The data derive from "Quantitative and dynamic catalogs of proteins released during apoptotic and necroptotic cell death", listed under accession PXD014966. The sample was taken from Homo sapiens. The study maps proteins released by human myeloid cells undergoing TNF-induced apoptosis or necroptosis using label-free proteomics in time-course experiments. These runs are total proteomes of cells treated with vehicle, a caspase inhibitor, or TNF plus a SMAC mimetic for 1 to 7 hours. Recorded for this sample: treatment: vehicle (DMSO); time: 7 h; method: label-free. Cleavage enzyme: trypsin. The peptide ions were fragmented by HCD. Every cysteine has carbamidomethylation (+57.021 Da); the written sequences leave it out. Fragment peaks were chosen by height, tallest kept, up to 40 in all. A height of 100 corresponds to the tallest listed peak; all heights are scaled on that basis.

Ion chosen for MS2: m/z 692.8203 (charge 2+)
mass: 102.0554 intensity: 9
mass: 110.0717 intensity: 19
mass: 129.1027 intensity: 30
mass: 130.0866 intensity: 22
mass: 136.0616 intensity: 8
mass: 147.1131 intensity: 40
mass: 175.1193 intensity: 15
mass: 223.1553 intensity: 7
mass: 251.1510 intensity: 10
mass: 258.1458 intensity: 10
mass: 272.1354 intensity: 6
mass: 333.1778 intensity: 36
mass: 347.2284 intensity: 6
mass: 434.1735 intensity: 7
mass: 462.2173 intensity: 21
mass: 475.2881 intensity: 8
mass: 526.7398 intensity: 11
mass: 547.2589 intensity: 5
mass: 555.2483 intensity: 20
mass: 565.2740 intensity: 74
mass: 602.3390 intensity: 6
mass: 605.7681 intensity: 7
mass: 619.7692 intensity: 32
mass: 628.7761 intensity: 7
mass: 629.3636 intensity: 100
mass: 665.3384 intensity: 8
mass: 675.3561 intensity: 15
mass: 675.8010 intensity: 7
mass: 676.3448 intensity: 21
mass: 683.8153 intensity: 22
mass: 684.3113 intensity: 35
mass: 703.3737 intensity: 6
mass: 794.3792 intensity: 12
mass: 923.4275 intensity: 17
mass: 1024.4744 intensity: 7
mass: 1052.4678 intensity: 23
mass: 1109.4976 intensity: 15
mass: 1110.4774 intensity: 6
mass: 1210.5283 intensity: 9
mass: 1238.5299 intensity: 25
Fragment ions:
* 147.1131 = y1
* 333.1778 = y3
* 462.2173 = y4
* 251.1510 = b2
* 665.3384 = b5
* 794.3792 = b6
* 923.4275 = b7
* 1052.4678 = b8
* 526.7398 = b8++
* 1109.4976 = b9
* 555.2483 = b9++
* 1238.5299 = b10
* 619.7692 = b10++
* 129.1027 = y1-H2O
* 130.0866 = y1-NH3
* 258.1458 = y2-H2O
* 223.1553 = a2
* 1024.4744 = a8
* 683.8153 = precursor-H2O++
* 684.3113 = precursor-NH3++
* 102.0554 = immonium E
* 110.0717 = immonium H
Peptide: HLREEEEEGEK
Confidence in the match: 99%
Precursor mass error: -0.4 ppm
Bonds covered: 7 of 10
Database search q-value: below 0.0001
Source protein: Coiled-coil domain-containing protein 12 (CCDC12, Q8WUD4)
Residues: 43-53
Taxon: Homo sapiens
Residues whose order the peaks leave open: H1-L2, R3-E5